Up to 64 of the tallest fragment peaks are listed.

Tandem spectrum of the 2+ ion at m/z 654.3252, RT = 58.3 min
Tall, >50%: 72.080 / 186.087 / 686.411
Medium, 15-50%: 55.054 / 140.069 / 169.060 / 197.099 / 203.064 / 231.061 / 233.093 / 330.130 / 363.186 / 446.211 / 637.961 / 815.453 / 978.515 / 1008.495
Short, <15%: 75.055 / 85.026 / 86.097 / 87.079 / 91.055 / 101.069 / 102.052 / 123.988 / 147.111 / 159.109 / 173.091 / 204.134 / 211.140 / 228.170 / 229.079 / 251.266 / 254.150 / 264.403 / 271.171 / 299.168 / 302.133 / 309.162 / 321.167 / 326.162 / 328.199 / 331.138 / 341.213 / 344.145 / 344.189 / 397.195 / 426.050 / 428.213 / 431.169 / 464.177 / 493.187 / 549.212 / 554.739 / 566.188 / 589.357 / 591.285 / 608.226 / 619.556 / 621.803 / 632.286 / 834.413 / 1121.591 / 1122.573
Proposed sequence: DDVYEPLLSEK, 99%
Mods: none; Chemical formula: C58H90N12O22; Protein: glycine dehydrogenase (aminomethyl-transferring) (gcvP, I3R782); Position in protein: 11-21; Order not shown by the fragments: S9-E10
Peaks accounted for: imm V (72.08) | imm L/I (86.10) | y1 (147.11) | a2 (203.06) | b2 (231.06) | a3 (302.13) | b3 (330.13) | y3 (363.19) | b4 (493.19) | y5 (589.36) | y6 (686.41) | y7 (815.45) | y8 (978.52)

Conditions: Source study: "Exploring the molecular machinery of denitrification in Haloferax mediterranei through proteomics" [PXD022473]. In terms of species, the sample is from Haloferax mediterranei ATCC 33500. Recorded for this sample: strain: R-4 (ATCC 33500); material: membrane fraction (detergent micelles); genotype: wild type; treatment: anaerobic with 50 mM nitrate (denitrifying); time: 6 days anaerobic incubation; medium: 20% salt water with 0.5% yeast extract; extract: Triton X-100 solubilised membrane proteins; method: reversed-phase peptide LC, positive ESI QTOF, Auto MS/MS. Proteins were digested with trypsin. Note that fragmentation was by CID.